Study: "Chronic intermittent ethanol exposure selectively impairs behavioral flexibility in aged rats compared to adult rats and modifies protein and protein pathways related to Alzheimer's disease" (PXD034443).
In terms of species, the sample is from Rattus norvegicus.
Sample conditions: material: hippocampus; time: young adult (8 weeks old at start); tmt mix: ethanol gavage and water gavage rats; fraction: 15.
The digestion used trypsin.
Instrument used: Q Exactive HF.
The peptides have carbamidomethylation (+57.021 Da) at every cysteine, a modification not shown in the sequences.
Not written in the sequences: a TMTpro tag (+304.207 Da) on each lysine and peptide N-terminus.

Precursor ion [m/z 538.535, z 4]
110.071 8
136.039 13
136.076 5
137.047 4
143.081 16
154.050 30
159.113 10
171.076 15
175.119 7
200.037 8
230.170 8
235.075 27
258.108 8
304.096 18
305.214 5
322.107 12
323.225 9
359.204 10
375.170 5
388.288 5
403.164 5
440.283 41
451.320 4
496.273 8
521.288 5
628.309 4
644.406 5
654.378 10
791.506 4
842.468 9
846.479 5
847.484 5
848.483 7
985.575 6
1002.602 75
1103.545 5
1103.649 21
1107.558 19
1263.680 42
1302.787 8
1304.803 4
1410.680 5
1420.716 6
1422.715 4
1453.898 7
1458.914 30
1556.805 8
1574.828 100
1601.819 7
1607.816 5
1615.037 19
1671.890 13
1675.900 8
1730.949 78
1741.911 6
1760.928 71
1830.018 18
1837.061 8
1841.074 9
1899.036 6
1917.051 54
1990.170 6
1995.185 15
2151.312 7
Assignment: SM[Oxidation]SVYCTPNKPSR
Chance of being right: 99%
Elemental formula: C79[13C]14H153N21[15N]4O28S2
Fragment ions: 175.119 y1 | 359.204 y3 | 791.506 y4 | 1002.602 y6 | 1103.649 y7 | 1263.680 y8 | 985.575 y6-NH3 | 136.076 immonium Y | 305.214 cleaved tag